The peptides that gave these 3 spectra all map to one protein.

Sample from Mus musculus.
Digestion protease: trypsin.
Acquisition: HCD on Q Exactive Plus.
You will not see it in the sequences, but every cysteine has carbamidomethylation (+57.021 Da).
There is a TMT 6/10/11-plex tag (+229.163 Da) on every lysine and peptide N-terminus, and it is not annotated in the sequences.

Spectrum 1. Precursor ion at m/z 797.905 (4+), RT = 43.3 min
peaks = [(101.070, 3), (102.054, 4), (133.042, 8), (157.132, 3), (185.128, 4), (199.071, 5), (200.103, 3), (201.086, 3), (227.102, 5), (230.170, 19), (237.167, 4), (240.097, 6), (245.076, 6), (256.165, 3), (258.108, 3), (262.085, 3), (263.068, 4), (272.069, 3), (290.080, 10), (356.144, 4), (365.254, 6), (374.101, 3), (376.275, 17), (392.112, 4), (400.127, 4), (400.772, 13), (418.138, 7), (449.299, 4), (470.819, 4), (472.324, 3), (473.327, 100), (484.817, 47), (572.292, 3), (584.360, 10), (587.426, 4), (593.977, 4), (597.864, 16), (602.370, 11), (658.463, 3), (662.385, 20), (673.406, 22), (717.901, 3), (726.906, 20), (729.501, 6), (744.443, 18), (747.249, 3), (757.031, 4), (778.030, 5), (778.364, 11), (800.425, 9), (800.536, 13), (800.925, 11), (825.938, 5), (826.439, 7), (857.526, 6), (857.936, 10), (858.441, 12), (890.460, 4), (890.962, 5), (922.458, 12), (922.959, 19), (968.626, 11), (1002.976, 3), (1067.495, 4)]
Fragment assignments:
101.070  imm(Q)
102.054  imm(E)
133.042  imm(C(cam))
157.132  internal-AL-CO
185.128  internal-AL
200.103  internal-QA
201.086  internal-AE
227.102  internal-PE
230.170  tag ion
237.167  y2^2
240.097  internal-EQ-H2O
245.076  internal-DE
256.165  internal-ALA
258.108  internal-EQ
262.085  internal-EC-CO
263.068  internal-M[Oxidation]D
272.069  internal-EC-H2O
290.080  internal-EC
356.144  internal-PEE
365.254  b3^2
374.101  internal-EM[Oxidation]D-H2O
376.275  y1
392.112  internal-EM[Oxidation]D
400.127  internal-CEQ-H2O
400.772  b4^2
418.138  internal-CEQ
449.299  b5^2
473.327  y2
484.817  b6^2
584.360  y3-H2O
587.426  b1
597.864  b8^2
602.370  y3
658.463  b2
662.385  b9^2
673.406  y4
717.901  b10-H2O^2
726.906  b10^2
729.501  b3
744.443  y5
747.249  internal-PEEEM[Oxidation]D
800.425  b11^2
800.536  b4
800.925  b11^2 iso1
857.526  y6
857.936  b12^2
858.441  b12^2 iso1
922.458  b13^2
922.959  b13^2 iso1
968.626  b6
Peptide: KAAAPAPEEEM[Oxidation]DECEQALAAEPK
Confidence: 99%

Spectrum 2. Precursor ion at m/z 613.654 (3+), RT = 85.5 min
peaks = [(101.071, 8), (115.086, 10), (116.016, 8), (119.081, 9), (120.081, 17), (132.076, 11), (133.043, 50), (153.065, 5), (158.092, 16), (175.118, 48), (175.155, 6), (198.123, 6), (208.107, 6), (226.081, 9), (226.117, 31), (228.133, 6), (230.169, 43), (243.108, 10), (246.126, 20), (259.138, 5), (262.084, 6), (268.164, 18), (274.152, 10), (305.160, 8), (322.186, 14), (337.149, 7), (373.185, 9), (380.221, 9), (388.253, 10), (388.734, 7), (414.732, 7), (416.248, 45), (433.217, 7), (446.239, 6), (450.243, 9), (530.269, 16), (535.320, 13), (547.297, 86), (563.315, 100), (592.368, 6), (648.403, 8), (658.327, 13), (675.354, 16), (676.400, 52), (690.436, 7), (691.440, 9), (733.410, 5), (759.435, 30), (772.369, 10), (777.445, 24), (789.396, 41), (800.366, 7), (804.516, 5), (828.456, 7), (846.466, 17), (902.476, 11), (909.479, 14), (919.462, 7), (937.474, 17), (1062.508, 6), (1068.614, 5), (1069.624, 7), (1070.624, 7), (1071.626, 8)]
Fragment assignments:
101.071  imm(Q)
120.081  imm(F)
133.043  imm(C(cam))
158.092  y1-NH3
175.118  y1
198.123  internal-QP-CO
226.117  internal-QP
228.133  internal-IN
230.169  tag ion
243.108  internal-NQ
262.084  internal-TC
274.152  y4^2
305.160  y2-NH3
322.186  y2
373.185  internal-PQF
388.253  a1
416.248  b1
433.217  y3-NH3
450.243  y3
530.269  y4-NH3
535.320  a2
547.297  y4
563.315  b2
648.403  a3
658.327  y5-NH3
675.354  y5
676.400  b3
759.435  b4-H2O
772.369  y6-NH3
777.445  b4
789.396  y6
902.476  y7
909.479  a5
919.462  b5-H2O
937.474  b5
1062.508  y8
Peptide: WFLTCINQPQFR
Confidence: 99%

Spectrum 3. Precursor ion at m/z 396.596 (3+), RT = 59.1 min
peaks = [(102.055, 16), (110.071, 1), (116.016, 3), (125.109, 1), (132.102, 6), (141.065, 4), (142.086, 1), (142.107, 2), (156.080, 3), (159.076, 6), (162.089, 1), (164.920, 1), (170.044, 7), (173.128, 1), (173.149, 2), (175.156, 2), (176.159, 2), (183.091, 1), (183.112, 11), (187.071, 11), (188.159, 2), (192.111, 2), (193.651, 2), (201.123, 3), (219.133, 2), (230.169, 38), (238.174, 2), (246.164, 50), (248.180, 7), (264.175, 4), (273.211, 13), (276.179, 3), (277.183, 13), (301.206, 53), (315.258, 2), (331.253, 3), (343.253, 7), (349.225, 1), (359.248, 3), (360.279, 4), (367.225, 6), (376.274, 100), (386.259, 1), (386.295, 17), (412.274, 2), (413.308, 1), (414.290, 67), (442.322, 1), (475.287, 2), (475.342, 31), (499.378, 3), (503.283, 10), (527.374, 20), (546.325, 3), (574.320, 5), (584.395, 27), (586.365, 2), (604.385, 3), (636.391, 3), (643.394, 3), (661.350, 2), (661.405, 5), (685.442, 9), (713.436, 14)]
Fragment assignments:
102.055  imm(E)
159.076  internal-GE-CO
187.071  internal-GE
230.169  tag ion
238.174  y2^2
273.211  a1
301.206  b1
359.248  y1-NH3
376.274  y1
386.295  a2
414.290  b2
475.342  y2
499.378  a3
527.374  b3
584.395  b4
604.385  y3
643.394  y4-H2O
661.405  y4
685.442  a5
713.436  b5
Peptide: AILGEVK
Confidence: 99%

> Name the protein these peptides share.
Elongation factor 1-gamma (Eef1g, Q9D8N0).

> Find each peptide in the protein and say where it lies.
WFLTCINQPQFR (190-201), AILGEVK (202-208), KAAAPAPEEEMDECEQALAAEPK (253-275).

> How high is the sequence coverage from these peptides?
42 of 437 amino acid residues (10%).